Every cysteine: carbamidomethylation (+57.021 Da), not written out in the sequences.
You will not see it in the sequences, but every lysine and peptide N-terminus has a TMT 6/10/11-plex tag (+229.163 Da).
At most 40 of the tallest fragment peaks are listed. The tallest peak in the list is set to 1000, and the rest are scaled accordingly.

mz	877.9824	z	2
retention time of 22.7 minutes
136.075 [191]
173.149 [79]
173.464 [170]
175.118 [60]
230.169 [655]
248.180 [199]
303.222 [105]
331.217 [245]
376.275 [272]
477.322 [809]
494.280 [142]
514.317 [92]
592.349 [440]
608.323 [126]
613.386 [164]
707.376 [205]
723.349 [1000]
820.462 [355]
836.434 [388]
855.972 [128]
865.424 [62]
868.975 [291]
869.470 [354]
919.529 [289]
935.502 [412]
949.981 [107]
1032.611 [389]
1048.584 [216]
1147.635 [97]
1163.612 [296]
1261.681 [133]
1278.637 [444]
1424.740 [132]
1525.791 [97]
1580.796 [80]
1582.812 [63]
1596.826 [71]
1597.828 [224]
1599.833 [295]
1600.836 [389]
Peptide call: TYNDIVLDDTK (confident)
Mods: only the fixed ones
Formula: C72[13C]8H129N15[15N]2O26
Theoretical neutral mass: 1753.9504 Da
Error: -0.1 ppm
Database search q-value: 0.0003
From protein: Protein disulfide-isomerase (CTHT_0067360, G0SGS2)
Taxon: Chaetomium thermophilum
Order not fixed by the main ion series: none
Peak identities:
136.075 [191] <Imm-Y>
173.149 [79] <?>
173.464 [170] <?>
175.118 [60] <?>
230.169 [655] <intact tag>
248.180 [199] <?>
303.222 [105] <a1>
331.217 [245] <b1>
376.275 [272] <y1>
477.322 [809] <y2>
494.280 [142] <b2>
514.317 [92] <?>
592.349 [440] <y3>
608.323 [126] <b3>
613.386 [164] <?>
707.376 [205] <y4>
723.349 [1000] <b4>
820.462 [355] <y5>
836.434 [388] <b5>
855.972 [128] <?>
865.424 [62] <?>
868.975 [291] <precursor-H2O^2+>
869.470 [354] <precursor-NH3^2+>
919.529 [289] <y6>
935.502 [412] <b6>
949.981 [107] <?>
1032.611 [389] <y7>
1048.584 [216] <b7>
1147.635 [97] <y8>
1163.612 [296] <b8>
1261.681 [133] <y9>
1278.637 [444] <b9>
1424.740 [132] <y10>
1525.791 [97] <?>
1580.796 [80] <?>
1582.812 [63] <?>
1596.826 [71] <?>
1597.828 [224] <?>
1599.833 [295] <?>
1600.836 [389] <?>

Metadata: The sample comes from Thermochaetoides thermophila. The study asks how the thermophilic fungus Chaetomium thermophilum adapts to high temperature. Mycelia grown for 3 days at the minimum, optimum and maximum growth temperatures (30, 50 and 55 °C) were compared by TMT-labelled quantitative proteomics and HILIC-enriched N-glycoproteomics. The proteins had been digested by trypsin. Setup: Q Exactive Plus, HCD.